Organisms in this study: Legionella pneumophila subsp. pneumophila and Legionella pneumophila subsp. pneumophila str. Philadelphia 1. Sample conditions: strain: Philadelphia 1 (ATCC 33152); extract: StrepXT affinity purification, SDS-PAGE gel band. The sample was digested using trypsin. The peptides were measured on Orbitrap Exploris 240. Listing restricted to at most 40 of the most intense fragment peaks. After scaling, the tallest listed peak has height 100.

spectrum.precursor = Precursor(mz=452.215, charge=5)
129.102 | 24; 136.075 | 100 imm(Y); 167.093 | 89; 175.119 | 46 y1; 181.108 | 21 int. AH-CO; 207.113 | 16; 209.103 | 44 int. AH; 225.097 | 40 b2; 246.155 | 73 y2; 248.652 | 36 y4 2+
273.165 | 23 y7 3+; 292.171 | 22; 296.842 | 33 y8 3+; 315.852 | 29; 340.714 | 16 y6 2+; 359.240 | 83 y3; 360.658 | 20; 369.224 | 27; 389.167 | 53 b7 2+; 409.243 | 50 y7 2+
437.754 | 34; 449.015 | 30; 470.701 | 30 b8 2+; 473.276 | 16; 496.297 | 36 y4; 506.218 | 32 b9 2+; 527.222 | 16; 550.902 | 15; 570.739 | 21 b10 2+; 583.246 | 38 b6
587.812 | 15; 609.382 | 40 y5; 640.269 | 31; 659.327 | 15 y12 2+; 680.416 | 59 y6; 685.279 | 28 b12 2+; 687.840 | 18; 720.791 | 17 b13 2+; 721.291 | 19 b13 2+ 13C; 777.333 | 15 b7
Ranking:
- HSGVSDH[+57.0215]YAENDAHALHLAR | 0.45
- HSGVSD[+57.0215]HYAENDAHALHLAR | 0.15
- [+57.0215]-HSGVSDHYAENDAHALHLAR | 0.05
- something unlisted | 0.35
The site of the modification is ambiguous.
Measured neutral mass: 2256.039 Da